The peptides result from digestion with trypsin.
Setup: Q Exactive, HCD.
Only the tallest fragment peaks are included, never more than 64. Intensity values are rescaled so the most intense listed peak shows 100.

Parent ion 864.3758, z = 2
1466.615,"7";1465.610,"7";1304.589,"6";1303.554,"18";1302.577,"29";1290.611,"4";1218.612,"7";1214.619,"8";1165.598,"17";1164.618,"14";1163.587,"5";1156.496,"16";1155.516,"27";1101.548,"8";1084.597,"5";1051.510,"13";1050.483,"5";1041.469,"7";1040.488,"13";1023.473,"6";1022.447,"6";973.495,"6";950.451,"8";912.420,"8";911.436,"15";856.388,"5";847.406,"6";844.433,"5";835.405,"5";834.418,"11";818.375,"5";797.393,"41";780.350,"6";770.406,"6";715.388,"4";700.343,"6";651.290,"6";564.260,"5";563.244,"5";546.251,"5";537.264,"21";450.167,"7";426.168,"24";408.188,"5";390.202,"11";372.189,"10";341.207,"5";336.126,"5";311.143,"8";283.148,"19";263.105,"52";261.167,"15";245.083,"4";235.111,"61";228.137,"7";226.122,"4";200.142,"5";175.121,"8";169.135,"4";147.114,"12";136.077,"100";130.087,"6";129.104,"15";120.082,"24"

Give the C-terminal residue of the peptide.
Lysine (K).

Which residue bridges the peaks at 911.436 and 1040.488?
The peaks are 129.052 apart, matching glutamate (E) with residue mass 129.043.

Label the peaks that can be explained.
imm(F) (120.082), y1-H2O (129.104), y1-NH3 (130.087), imm(Y) (136.077), y1 (147.114), a2 (235.111), b2 (263.105), internal FY-CO (283.148), internal FY (311.143), y3-H2O (372.189), y3 (390.202), b3 (426.168), y4 (537.264), y5 (700.343), y6-NH3 (780.350), y6 (797.393), y7 (911.436), y8-H2O (1022.447), y8-NH3 (1023.473), y8 (1040.488), y9 (1155.516), y10 (1302.577), y11 (1465.610), y11 13C (1466.615)

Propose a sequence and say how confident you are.
DFYFDENPYFENK
Confidence: confident, 99%
Lower-ranked matches: none in contention

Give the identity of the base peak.
You are looking at imm(Y) at m/z 136.077, which corresponds to the immonium ion of tyrosine.

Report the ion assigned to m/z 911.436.
The identity of the m/z 911.436 peak is y7: the last 7 residues (NPYFENK), charge 1+.